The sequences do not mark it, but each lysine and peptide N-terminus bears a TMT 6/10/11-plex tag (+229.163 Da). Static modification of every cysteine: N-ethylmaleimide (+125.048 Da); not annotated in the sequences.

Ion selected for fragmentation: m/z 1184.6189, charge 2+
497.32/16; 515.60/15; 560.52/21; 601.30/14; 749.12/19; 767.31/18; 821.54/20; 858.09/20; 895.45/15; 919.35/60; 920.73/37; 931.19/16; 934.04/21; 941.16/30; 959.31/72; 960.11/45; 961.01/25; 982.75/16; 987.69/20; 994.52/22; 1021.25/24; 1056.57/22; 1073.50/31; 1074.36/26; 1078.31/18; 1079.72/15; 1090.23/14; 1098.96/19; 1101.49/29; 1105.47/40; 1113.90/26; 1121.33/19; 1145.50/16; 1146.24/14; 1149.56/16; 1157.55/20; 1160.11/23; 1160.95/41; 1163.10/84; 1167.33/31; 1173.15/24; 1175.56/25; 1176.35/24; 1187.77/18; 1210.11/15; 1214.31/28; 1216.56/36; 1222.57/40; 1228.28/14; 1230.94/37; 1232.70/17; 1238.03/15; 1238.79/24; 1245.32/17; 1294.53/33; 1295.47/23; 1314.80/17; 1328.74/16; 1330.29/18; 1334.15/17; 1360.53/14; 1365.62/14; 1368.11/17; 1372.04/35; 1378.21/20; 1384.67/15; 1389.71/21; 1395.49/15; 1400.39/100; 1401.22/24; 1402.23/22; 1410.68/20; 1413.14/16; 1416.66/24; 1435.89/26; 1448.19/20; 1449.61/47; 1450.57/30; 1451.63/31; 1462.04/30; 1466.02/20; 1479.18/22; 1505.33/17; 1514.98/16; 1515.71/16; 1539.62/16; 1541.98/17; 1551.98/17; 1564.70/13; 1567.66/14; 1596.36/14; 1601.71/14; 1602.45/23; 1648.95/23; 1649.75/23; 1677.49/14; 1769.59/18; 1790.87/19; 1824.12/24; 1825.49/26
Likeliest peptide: FSNILDQVCVQCYK
Confidence: probable, 90%
Share of listed intensity explained: 13%
Backbone bonds with an ion: 7 of 13
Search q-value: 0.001
Protein's organism: Mus musculus
Measured neutral mass: 2367.223 Da
Peak assignments: 767.31 is y3; 895.45 is y4; 994.52 is y5; 1222.57 is y6; 1449.61 is y8; 1564.70 is y9; 1790.87 is y11; 919.35 is b6; 1601.71 is b11; 1175.56 is prec-H2O++; 1450.57 is y8 M+1

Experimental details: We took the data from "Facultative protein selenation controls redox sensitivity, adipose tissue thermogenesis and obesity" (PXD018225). Sample from Mus musculus. The protein sample was treated with trypsin for digestion. The instrument in this experiment was LTQ Orbitrap Velos; ions were fragmented by CID. Fragment masses are of low resolution, good to about 0.5 m/z.